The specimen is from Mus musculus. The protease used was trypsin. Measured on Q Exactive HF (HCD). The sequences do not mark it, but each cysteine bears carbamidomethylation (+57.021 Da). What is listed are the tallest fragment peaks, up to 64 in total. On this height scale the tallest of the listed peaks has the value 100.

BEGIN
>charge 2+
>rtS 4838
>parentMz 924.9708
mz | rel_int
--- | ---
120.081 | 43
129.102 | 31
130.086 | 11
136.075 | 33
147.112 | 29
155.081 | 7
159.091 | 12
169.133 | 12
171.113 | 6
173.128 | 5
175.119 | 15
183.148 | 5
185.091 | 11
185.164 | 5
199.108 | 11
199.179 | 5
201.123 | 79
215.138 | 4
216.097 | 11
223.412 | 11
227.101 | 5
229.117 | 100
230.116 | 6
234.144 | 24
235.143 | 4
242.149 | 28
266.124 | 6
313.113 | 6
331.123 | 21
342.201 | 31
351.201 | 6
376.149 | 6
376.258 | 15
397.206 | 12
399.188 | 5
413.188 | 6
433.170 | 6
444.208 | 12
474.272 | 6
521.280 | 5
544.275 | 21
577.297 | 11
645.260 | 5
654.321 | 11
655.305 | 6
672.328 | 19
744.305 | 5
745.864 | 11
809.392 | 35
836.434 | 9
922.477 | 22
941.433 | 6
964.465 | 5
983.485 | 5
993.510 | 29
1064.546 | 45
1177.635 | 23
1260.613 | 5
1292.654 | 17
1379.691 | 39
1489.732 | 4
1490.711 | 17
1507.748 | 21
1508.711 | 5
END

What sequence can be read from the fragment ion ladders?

With m/z 924.9708 and charge 2+, the precursor has a neutral mass of 1847.927 Da.

y series, C-terminal residue first, counted from water plus a proton (19.018):
y1 147.112: +128.094 = K
y2 234.144: +87.032 = S
y3 397.206: +163.062 = Y
y4 544.275: +147.069 = F
y6 809.392: +265.117 = a gap consistent with H + Q
y7 922.477: +113.085 = L/I
y8 993.510: +71.033 = A
y9 1064.546: +71.036 = A
y11 1292.654: +228.108 = a gap consistent with D + L/I, or E + V, or M + P
y12 1379.691: +87.037 = S
y13 1507.748: +128.057 = Q
From: last y ion; to: whole peptide (MH+); difference: 341.19 = a stretch of undetermined residues

b series, read from the N-terminus, starting from a proton (1.007):
b2 229.117: +228.110 = a gap consistent with D + L/I, or E + V, or M + P
b3 342.201: +113.084 = L/I

Putting the steps together: [gap 228.110]LQS[gap 228.108]AAL[gap 265.117]FYSK. This is not a full sequence. Read L as L or I.

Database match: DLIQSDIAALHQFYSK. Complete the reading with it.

228.110 = DL (calculated 228.111)
228.108 = DI (calculated 228.111)
265.117 = HQ (calculated 265.117)
Total: 1847.942 Da calculated, 1847.927 Da from the precursor.

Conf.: confident
Peak assignments: {"b(2)": 229.117, "a(2)": 201.123, "y(9)": 1064.546, "imm. F": 120.081, "y(12)": 1379.691, "y(6)": 809.392, "imm. Y": 136.075, "y(1)-H2O": 129.102, "b(3)": 342.201, "y(1)": 147.112, "y(8)": 993.510, "int. IQ": 242.149, "y(2)": 234.144, "y(7)": 922.477, "y(4)": 544.275, "y(13)": 1507.748, "int. QSD": 331.123, "y(11)": 1292.654, "y(13)-NH3": 1490.711, "y(3)": 397.206, "int. IQSD": 444.208, "y(1)-NH3": 130.086, "int. QS": 216.097, "y(13)-NH3++": 745.864, "int. HQ": 266.124, "int. QSD-H2O": 313.113, "y(13)-H2O": 1489.732}